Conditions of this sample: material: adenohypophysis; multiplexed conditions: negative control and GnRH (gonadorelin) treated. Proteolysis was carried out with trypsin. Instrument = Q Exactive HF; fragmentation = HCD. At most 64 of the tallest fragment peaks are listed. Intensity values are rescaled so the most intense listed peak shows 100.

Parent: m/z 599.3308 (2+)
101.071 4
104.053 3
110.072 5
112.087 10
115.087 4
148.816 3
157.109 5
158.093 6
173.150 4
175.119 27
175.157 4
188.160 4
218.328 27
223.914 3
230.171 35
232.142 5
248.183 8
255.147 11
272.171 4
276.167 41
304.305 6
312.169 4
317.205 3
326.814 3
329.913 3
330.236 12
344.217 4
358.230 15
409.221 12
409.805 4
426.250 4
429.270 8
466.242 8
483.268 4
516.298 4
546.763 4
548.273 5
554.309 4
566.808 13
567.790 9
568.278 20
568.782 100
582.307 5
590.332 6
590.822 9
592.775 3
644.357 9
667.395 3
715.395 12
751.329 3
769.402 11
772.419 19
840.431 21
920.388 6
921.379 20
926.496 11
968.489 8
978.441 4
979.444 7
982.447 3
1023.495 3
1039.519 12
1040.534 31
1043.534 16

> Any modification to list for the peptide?
Yes, the peptide carries a TMT 6/10/11-plex tag on the N-terminus.

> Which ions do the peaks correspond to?
175.119: y1 +R
272.171: y2 +P
426.250: y4 +PG
483.268: y5 +G
554.309: y6 +A
769.402: y8 +SQ
840.431: y9 +A
358.230: b1 +[TMT6plex]-Q
429.270: b2 +A
516.298: b3 +S
644.357: b4 +Q
715.395: b5 +A
772.419: b6 +G
926.496: b8 +PG
157.109: y1-H2O
158.093: y1-NH3
255.147: y2-NH3
312.169: y3-NH3
409.221: y4-NH3
466.242: y5-NH3
330.236: a1
590.332: parent-H2O++
590.822: parent-NH3++
101.071: immonium Q
112.087: immonium R-NH3
230.171: intact tag

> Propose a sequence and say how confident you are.
* [TMT6plex]-QASQAGPGPR (99%)

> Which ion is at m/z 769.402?
m/z 769.402, ion y8, the last 8 residues (SQAGPGPR), charge 1+.

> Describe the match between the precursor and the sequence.
Expected m/z 599.3305; deviation +0.5 ppm.

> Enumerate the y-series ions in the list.
y1, y2, y4, y5, y6, y8 and y9.